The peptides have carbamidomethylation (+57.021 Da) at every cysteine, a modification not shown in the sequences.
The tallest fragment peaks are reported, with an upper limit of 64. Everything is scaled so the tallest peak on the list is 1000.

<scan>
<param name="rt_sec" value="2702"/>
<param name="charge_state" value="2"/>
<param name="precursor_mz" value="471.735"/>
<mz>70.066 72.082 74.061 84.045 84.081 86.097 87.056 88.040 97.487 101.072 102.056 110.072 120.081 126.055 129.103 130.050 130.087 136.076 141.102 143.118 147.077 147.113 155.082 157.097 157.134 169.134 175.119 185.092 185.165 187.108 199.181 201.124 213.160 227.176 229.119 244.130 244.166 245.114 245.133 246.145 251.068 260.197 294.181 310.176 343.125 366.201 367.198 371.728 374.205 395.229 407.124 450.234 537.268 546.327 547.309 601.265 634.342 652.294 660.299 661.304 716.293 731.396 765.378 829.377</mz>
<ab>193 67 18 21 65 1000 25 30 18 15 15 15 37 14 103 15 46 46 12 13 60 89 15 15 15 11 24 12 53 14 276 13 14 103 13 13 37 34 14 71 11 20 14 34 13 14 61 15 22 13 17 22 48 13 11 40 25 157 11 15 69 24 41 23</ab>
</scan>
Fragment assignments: 147.113 is y1+ +K, 310.176 is y2+ +Y, 367.198 is y3+ +G, 601.265 is y5+ +SM[Oxidation], 716.293 is y6+ +D, 829.377 is y7+ +L, 227.176 is b2+ +LL, 129.103 is y1-H2O+, 130.087 is y1-NH3+, 450.234 is y4-CH4SO+, 537.268 is y5-CH4SO+, 652.294 is y6-CH4SO+, 765.378 is y7-CH4SO+, 199.181 is a2+, 201.124 is internal LD-CO, 229.119 is internal LD, 407.124 is internal DSM[Oxidation]G, 84.081 is immonium K-NH3, 86.097 is immonium L/I, 88.040 is immonium D, 136.076 is immonium Y
Suggested sequence: LLDSM[Oxidation]GYK 99%
PTMs: oxidation on M5 | Theoretical neutral mass: 941.4528 Da | Matched intensity: 68% | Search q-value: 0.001 | Measured neutral mass: 941.455 Da | Order not shown by the fragments: S4-M5

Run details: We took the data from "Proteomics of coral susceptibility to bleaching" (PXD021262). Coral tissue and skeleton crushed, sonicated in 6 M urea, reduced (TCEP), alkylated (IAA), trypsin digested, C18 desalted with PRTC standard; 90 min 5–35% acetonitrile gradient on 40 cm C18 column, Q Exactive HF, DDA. Sample details: organism: Montipora capitata; material: coral tissue and skeletal matrix. Peptides were generated by digestion with trypsin. The experiment used HCD for fragmentation.